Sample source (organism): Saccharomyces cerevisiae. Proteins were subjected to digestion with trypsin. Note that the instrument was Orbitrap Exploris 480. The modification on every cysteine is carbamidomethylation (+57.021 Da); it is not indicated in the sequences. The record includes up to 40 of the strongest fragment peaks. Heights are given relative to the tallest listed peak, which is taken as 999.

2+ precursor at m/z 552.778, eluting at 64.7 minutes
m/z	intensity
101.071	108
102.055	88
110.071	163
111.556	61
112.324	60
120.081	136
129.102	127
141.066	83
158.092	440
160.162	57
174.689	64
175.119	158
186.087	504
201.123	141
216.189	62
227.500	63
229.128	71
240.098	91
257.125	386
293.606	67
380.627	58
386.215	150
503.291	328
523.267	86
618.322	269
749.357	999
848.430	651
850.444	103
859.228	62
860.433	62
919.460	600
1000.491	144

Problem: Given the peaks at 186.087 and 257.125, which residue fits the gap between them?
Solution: gap=71.038; residue=alanine (A); residue mass=71.037

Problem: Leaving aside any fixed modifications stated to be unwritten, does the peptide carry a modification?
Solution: No, none to report.

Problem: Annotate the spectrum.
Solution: 175.119 y1, 503.291 y4, 618.322 y5, 749.357 y6, 848.430 y7, 919.460 y8, 186.087 b2, 257.125 b3, 240.098 b3-NH3, 158.092 a2, 229.128 a3, 101.071 Q immonium

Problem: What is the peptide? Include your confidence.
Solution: NAAVMDLQSR
P(correct): 0.99

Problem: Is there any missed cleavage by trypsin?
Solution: Zero.

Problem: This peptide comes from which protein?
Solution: Cytochrome c oxidase subunit 5A, mitochondrial (COX5A, P00424), residues 28 to 37.